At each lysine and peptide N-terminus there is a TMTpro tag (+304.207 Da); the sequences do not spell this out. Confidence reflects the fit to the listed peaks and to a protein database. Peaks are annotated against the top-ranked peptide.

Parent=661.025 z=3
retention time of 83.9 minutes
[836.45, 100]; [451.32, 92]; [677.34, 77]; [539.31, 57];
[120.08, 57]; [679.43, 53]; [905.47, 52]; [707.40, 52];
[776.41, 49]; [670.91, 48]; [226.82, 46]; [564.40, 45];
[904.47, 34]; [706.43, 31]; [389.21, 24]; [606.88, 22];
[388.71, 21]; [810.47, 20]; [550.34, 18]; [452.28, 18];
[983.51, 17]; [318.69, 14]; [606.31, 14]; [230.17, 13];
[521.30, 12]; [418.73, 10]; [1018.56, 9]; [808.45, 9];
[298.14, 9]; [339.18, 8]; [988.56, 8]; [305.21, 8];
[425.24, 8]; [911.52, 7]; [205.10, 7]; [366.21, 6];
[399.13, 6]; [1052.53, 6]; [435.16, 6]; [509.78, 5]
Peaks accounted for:
- b5, 836.45
- y1, 451.32
- b2, 539.31
- immonium F, 120.08
- y3, 679.43
- b4, 707.40
- y2, 564.40
- y4, 810.47
- b1, 452.28
- b6, 983.51
- b2-H2O, 521.30
- a5, 808.45
- internal-PAE, 298.14
- cleaved tag, 305.21
- y5, 911.52
- b7-H2O, 1052.53
- internal-STMD, 435.16
Match: FSPAEFSTMDLK, firm, 99%
Elemental formula: C78[13C]14H143N15[15N]4O26S | Calculated monoisotopic mass: 1980.0523 Da | Cleavages seen: 10 of 11 | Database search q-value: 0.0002 | Protein's organism: Bdellovibrio bacteriovorus | Neutral mass: 1980.053 Da | Order not fixed by the main ion series: P3-A4

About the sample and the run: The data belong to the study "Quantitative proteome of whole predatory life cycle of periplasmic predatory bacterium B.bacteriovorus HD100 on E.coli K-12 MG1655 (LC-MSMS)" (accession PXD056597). The sample analysed here came from Bdellovibrio bacteriovorus HD100. The sample: strain: HD100 and K-12 MG1655; material: cell pellet; genotype: wild type; medium: Ca/HEPES buffer. Proteins were subjected to digestion with trypsin. MS/MS acquired on Orbitrap Fusion Lumos.